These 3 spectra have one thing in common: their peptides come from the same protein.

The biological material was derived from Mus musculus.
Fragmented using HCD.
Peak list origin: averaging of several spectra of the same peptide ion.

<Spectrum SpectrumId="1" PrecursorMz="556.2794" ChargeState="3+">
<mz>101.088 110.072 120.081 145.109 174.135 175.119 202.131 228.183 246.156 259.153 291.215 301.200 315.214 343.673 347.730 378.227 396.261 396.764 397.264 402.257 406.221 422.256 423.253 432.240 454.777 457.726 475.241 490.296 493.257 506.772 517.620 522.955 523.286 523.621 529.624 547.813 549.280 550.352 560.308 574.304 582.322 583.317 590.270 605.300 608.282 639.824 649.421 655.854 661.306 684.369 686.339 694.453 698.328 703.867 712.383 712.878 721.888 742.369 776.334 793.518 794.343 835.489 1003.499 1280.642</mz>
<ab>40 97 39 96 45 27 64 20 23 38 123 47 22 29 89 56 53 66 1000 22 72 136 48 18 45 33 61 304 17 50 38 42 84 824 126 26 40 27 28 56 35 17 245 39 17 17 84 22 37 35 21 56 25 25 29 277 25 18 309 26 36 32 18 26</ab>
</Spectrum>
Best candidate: (itraq4)-GGFS(ph)DADVK(itraq4)MK(itraq4), 0.99
Peaks accounted for: {"y4 2+": 397.264, "precursor-H3PO4 3+": 523.621, "b7-H3PO4": 776.334, "y6 2+": 490.296, "b5-H3PO4": 590.270, "y2": 422.256, "y1": 291.215, "whole tag": 145.109, "y3 2+": 347.730, "b3": 406.221, "b1": 202.131, "b4-H3PO4": 475.241, "a3": 378.227, "y3": 694.453, "b9-H3PO4 2+": 574.304, "y2 isotope": 423.253, "y5 2+": 454.777, "a1": 174.135, "imm F": 120.081, "b2": 259.153, "b6-H3PO4": 661.306, "y10-H3PO4 2+": 684.369, "y8-H3PO4 2+": 582.322, "y7 2+": 547.813, "y4": 793.518, "y9-H3PO4 2+": 655.854, "b10-H3PO4 2+": 639.824}

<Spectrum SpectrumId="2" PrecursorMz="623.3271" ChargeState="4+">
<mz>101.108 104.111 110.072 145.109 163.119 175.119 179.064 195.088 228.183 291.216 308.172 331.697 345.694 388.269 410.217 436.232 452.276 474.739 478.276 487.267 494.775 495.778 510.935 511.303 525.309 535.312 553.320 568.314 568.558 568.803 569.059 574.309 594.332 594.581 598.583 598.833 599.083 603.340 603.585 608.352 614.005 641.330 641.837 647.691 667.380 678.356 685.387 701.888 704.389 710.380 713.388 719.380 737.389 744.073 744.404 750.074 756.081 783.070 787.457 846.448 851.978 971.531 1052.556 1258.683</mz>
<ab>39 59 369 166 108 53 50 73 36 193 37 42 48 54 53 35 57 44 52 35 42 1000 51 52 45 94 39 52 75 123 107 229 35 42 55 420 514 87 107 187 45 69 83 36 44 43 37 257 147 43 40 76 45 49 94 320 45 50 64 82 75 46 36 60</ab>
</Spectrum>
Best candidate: (itraq4)-HGLTHEELK(itraq4)S(ph)PREPGYK(itraq4), 0.99
Peaks accounted for: {"y7 2+": 495.778, "precursor-H3PO4 4+ isotope": 599.083, "precursor-H3PO4 4+": 598.833, "imm H": 110.072, "b10-H3PO4 2+": 701.888, "y1": 291.216, "y4": 608.352, "whole tag": 145.109, "b4-H2O": 535.312, "y5-H2O": 719.380, "y12-H3PO4 2+": 851.978, "y11-H3PO4 2+": 787.457, "b3": 452.276, "b6 2+": 410.217, "y3": 511.303, "b5 2+": 345.694, "y5": 737.389, "b7 2+": 474.739, "b9 2+": 667.380, "b4": 553.320, "y7-NH3 2+": 487.267}

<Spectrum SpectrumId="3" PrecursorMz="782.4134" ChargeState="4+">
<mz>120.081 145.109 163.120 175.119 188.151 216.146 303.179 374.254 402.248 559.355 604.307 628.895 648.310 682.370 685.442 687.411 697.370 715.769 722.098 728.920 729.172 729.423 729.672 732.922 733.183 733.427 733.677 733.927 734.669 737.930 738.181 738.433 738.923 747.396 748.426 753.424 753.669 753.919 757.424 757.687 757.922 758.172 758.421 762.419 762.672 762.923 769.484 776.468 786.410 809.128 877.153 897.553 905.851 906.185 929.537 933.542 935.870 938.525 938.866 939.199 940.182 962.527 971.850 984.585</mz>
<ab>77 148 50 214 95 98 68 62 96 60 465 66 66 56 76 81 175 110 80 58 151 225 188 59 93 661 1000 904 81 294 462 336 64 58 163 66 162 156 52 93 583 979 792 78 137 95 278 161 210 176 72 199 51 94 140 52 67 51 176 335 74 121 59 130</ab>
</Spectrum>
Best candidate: (itraq4)-ASVSDLS(ph)PRERS(ph)PALK(itraq4)SPLQSVVVR, 0.98
Peaks accounted for: {"precursor-H3PO4 4+ isotope": 758.172, "precursor-H3PO4 4+ 2nd isotope": 758.421, "precursor-H3PO4 4+": 757.922, "b5": 604.307, "y13 2+": 769.484, "y1": 175.119, "b7-H3PO4": 786.410, "y8": 897.553, "y18 3+": 748.426, "whole tag": 145.109, "y9": 984.585, "b1": 216.146, "b3": 402.248, "a1": 188.151, "y6": 687.411, "y11 2+": 685.442, "b2": 303.179, "y10 2+": 628.895, "a3": 374.254, "y5": 559.355}

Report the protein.
Thyroid hormone receptor-associated protein 3 (Thrap3, Q569Z6).

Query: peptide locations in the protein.
ASVSDLSPRERSPALKSPLQSVVVR (237-261), GGFSDADVKMK (376-386), HGLTHEELKSPREPGYK (686-702).

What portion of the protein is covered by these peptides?
53 of 951 amino acid residues (6%).